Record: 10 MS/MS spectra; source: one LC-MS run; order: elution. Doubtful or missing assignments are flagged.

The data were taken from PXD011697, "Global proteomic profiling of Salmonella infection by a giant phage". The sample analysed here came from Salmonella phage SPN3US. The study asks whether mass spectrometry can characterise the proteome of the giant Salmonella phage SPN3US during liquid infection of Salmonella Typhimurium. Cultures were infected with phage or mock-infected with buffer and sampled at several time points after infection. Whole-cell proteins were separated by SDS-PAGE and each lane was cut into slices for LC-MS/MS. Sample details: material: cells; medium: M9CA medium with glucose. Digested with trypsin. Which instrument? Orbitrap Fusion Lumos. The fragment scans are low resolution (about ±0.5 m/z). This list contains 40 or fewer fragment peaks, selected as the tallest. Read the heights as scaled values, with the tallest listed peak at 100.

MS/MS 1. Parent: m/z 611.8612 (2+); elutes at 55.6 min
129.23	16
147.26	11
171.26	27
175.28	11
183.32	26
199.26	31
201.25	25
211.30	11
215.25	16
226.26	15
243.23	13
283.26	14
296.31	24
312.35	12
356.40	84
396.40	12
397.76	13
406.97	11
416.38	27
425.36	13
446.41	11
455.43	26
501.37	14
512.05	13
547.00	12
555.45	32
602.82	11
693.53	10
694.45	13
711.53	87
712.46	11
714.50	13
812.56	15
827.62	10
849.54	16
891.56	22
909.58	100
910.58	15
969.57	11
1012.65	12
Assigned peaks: 147.26 = y1 +K | 416.38 = y4 +PTA | 714.50 = y7 +ANI | 827.62 = y8 +L | 1012.65 = y10 +GQ | 555.45 = y11 2+ +P | 211.30 = b2 +LP | 396.40 = b4 +GQ | 694.45 = b7 +LAN | 129.23 = y1-H2O | 183.32 = a2 | 602.82 = parent-H2O 2+
Peptide: LPGQLANIPTAK
How sure: secure, 99%
Calculated mass: 1221.7081 Da; Precursor error: -0.2 ppm; Bond coverage: 7 of 11; Stretches of unproven order: G3-Q4, A6-N7, P9-A11

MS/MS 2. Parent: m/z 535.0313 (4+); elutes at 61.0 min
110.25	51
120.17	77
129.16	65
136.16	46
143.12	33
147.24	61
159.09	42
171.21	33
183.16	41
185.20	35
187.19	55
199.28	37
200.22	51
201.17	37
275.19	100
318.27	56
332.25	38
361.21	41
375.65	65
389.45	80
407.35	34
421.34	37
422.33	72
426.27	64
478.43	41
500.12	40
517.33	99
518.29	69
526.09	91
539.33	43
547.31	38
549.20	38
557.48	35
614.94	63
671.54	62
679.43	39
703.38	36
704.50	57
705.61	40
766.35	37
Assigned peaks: 147.24 = y1 +K | 275.19 = y2 +K | 422.33 = y3 +F | 614.94 = y10 2+ | 671.54 = y11 2+ +L | 426.27 = b4 | 539.33 = b5 +I | 129.16 = y1-H2O | 679.43 = b7-H2O or y18 3+ | 120.17 = F immonium | 136.16 = Y immonium
Peptide: TRPAIGTVLNQGDYDNFKK
How sure: secure, 99%
Calculated mass: 2136.0964 Da; Precursor error: -0.1 ppm; Bond coverage: 7 of 18; Stretches of unproven order: T1-A4, G6-V8, N10-N16

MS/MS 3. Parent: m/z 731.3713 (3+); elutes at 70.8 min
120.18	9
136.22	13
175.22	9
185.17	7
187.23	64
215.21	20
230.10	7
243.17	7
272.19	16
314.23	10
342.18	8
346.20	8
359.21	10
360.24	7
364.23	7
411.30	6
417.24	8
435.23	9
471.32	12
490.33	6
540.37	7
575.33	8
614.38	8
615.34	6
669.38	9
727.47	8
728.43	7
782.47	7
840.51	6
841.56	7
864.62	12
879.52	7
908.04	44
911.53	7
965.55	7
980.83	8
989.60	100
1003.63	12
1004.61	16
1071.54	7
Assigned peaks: 175.22 = y1 +R | 411.30 = y3 +HV | 540.37 = y4 +E | 669.38 = y5 +E | 782.47 = y6 +L | 911.53 = y7 +E | 864.62 = y14 2+ | 908.04 = y15 2+ +S | 989.60 = y16 2+ +Y | 215.21 = b2 +TL | 1003.63 = b9-H2O | 1004.61 = b9-NH3 | 187.23 = a2 | 120.18 = F immonium | 136.22 = Y immonium
Peptide: TLYSSERPSFIELEEHVR
How sure: secure, 99%
Calculated mass: 2191.0909 Da; Precursor error: +0.5 ppm; Bond coverage: 9 of 17; Stretches of unproven order: T1-L2, S5-I11, H16-V17

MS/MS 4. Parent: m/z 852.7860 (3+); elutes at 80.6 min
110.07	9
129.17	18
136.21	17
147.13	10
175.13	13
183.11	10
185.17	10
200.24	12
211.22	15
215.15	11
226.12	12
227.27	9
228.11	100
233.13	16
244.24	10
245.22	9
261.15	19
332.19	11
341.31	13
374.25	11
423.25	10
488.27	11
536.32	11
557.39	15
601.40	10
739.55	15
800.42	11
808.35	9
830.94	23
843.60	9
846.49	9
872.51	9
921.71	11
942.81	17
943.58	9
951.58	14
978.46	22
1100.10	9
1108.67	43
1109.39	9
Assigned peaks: 147.13 = y1 +K | 261.15 = y2 +N | 374.25 = y3 +L | 488.27 = y4 +N | 601.40 = y5 +L | 800.42 = y14 2+ | 1108.67 = y20 2+ | 739.55 = y20 3+ | 228.11 = b2 +IN | 341.31 = b3 +I | 872.51 = b16 2+ | 129.17 = y1-H2O | 200.24 = a2 | 978.46 = b18 2+ or y18 2+ | 136.21 = Y immonium
Peptide: INIPYAGLDEQSGDRNVLLNLNK
How sure: secure, 99%
Calculated mass: 2555.3344 Da; Precursor error: +0.7 ppm; Bond coverage: 9 of 22; Stretches of unproven order: I1-N2, P4-D9, E10-N16, V17-L18

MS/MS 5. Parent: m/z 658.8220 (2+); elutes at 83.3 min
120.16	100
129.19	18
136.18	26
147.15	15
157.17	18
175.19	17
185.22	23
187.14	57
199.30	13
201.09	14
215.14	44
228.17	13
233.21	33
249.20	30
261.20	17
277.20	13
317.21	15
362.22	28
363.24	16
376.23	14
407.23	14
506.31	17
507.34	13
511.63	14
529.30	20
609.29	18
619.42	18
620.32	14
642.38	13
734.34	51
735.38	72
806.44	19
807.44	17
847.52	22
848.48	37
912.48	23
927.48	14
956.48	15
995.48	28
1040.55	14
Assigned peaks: 147.15 = y1 +K | 129.19 = y1-H2O | 506.31 = y4-H2O | 956.48 = y7 or b8 | 120.16 = F immonium | 136.18 = Y immonium
Peptide: AAFADMWYTLK
How sure: uncertain, 60%

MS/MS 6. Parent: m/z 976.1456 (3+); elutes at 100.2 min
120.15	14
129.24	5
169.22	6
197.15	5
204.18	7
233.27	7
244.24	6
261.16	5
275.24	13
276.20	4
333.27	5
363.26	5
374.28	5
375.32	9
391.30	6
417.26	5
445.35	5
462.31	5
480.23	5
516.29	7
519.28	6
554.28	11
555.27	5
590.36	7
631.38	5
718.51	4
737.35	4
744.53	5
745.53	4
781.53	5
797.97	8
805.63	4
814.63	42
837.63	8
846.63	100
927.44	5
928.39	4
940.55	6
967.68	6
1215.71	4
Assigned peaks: 417.26 = y3 +IER | 554.28 = y4 +H | 590.36 = y9 2+ | 797.97 = y13 2+ | 846.63 = y14 2+ +P | 261.16 = b2 +FL | 375.32 = b3 +N | 940.55 = b8 | 233.27 = a2 | 120.15 = F immonium | 555.27 = y4 isotope
Peptide: FLNFTGM[+15.9949]LVPVPPGFNTYVM[+15.9949]DHIER
How sure: probable, 90%
Calculated mass: 2925.4194 Da; Precursor error: -1.5 ppm; Bond coverage: 8 of 24; From protein: Uncharacterized protein (SPN3US_0214, G5DEV7); Species: Salmonella phage; Stretches of unproven order: F1-L2, F4-L8, V9-V11, P13-N16, T17-D21, I23-R25

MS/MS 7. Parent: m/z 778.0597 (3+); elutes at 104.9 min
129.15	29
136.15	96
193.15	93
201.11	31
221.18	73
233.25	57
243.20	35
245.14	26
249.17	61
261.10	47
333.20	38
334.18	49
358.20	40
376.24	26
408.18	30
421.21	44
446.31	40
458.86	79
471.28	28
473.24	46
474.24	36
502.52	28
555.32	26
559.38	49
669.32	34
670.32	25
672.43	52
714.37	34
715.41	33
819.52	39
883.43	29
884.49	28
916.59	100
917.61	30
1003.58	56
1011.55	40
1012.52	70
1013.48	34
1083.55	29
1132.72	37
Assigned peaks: 555.32 = y5 | 669.32 = y6 +N | 883.43 = y8 +DV | 1011.55 = y10 +GA | 129.15 = y1-H2O | 333.20 = y3-H2O | 249.17 = a2 | 136.15 = Y immonium
Peptide: LYPLFDIAGPYAGADVNGFGFK
How sure: uncertain, 60%

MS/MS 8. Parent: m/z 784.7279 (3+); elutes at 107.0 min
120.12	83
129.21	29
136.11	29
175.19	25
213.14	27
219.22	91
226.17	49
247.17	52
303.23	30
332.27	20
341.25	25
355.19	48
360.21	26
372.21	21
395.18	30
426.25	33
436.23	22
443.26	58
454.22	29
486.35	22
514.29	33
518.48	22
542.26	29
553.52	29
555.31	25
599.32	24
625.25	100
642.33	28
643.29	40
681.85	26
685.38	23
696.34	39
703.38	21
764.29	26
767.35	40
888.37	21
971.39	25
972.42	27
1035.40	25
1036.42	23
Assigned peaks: 175.19 = y1 +R | 303.23 = y3 +GA | 555.31 = y5 +HD | 888.37 = y8 +DAM[+15.9949] | 1035.40 = y9 +F | 518.48 = y9 2+ | 247.17 = b2 +FV | 360.21 = b3 +L | 553.52 = b9 2+ | 685.38 = y6-NH3 | 219.22 = a2 | 332.27 = a3 | 120.12 = F immonium
Peptide: FVLEDKLIM[+15.9949]LVFDAM[+15.9949]HDGAR
How sure: probable, 90%
Calculated mass: 2351.1654 Da; Precursor error: -1.5 ppm; Bond coverage: 8 of 19; Stretches of unproven order: F1-V2, E4-M9, L10-V11, D13-M15, H16-D17, G18-A19

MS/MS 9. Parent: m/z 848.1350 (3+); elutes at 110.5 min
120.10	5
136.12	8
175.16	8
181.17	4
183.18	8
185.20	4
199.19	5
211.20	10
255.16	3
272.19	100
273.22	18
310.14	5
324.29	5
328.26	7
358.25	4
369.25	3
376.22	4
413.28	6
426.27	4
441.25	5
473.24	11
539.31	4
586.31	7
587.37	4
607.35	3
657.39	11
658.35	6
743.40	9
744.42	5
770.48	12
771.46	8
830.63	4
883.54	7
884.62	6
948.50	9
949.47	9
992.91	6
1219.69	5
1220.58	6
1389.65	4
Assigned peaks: 175.16 = y1 +R | 272.19 = y2 +P | 426.27 = y7 2+ | 1219.69 = y11 | 830.63 = y15 2+ | 211.20 = b2 +LP | 324.29 = b3 +L | 586.31 = b5 +FD | 770.48 = b7 +LA | 883.54 = b8 +I | 255.16 = y2-NH3 | 369.25 = y3-H2O | 948.50 = y8-H2O | 183.18 = a2 | 120.10 = F immonium | 771.46 = b7 isotope
Peptide: LPLFDLAIPTELPGVDTHILDPR
How sure: probable, 90%
Calculated mass: 2541.3843 Da; Precursor error: -0.4 ppm; Bond coverage: 9 of 22; Stretches of unproven order: L1-P2, F4-D5, L6-A7, P9-L12, P13-D16, T17-D21

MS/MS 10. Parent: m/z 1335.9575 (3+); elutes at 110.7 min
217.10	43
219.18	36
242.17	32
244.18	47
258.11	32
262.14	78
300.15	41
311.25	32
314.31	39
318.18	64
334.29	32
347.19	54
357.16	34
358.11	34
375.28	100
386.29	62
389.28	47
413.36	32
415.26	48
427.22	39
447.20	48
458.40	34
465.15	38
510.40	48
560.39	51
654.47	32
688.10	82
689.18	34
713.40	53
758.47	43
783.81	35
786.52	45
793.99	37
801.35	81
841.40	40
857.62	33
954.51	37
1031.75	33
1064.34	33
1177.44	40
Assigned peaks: 244.18 = y2 +PK | 415.26 = y4 +GN | 713.40 = y7 +GQL | 841.40 = y8 +Q | 954.51 = y9 +L | 262.14 = b2 +M[+15.9949]N | 375.28 = b3 +I | 347.19 = a3 | 357.16 = b3-H2O or y7 2+
Peptide: M[+15.9949]NIDTDTQWATWEGVLNYYKENEAYLQGQLGNPK
How sure: uncertain, 60%